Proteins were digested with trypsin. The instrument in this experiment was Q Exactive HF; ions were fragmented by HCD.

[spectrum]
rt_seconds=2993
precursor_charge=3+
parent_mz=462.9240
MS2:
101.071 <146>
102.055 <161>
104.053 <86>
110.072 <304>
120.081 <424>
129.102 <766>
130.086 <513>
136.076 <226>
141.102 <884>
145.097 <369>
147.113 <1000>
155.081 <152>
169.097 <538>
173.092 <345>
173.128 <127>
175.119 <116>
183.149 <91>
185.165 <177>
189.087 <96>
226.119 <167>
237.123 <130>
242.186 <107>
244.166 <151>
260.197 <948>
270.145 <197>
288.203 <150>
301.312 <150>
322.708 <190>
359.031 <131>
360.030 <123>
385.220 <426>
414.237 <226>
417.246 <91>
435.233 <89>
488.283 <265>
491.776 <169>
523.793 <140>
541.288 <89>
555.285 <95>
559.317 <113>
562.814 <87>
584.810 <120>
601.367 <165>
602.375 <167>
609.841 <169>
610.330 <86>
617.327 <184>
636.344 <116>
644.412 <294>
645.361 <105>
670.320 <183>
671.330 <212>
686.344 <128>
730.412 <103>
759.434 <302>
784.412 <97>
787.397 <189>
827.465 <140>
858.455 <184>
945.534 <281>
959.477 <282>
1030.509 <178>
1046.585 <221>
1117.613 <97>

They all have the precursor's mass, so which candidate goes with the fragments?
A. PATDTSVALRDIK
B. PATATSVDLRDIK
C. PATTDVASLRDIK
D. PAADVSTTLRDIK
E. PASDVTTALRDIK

Candidate B.

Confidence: 0.99
Annotated peaks:
147.113 y1
260.197 y2
644.412 y5
322.708 y5++
759.434 y6
945.534 y8
1046.585 y9
523.793 y9++
1117.613 y10
559.317 y10++
609.841 y11++
645.361 y12++
169.097 b2
270.145 b3
129.102 y1-H2O
130.086 y1-NH3
242.186 y2-H2O
636.344 y12-H2O++
610.330 b7-H2O
555.285 b11-H2O++
141.102 a2
145.097 int AT-CO
155.081 int AT-H2O
173.092 int AT
189.087 int TS
385.220 int DLR